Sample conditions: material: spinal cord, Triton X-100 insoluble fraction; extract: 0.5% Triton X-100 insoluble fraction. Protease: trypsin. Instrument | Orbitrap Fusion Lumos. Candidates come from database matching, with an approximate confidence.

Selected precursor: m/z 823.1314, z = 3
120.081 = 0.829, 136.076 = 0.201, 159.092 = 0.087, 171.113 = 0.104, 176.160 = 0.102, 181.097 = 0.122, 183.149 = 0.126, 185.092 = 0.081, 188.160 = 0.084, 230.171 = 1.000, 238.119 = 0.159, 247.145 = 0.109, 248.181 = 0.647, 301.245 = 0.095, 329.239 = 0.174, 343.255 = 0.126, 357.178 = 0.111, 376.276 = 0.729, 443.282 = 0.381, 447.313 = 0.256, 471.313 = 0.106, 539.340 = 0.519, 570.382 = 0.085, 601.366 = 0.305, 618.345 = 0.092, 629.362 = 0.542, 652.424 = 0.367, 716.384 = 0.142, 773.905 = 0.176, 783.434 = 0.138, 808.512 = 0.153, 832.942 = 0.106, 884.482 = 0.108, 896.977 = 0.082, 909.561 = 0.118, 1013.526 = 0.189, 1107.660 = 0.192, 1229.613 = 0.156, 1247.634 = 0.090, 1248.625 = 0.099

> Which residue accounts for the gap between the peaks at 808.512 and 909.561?
It works out to 101.049, which fits threonine (T) (residue mass 101.048).

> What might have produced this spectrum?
{"[TMT6plex]-VNWPGTEFSLPTTGVLYK[TMT6plex]": 0.99}

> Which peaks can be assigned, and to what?
ion	m/z
imm. F	120.081
imm. Y	136.076
imm. W	159.092
tag ion	230.171
a1	301.245
b1	329.239
int. PTTG	357.178
y1	376.276
b2	443.282
y2	539.340
a3	601.366
b3	629.362
y3	652.424
b5	783.434
y5	808.512
b6	884.482
y6	909.561
b7	1013.526
y8	1107.660
b9-18	1229.613
b9	1247.634

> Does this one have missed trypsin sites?
No missed cleavages.

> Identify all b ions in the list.
b1, b2, b3, b5, b6, b7 and b9.

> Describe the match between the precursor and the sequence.
Theoretical m/z 823.1261; mass error +6.5 ppm.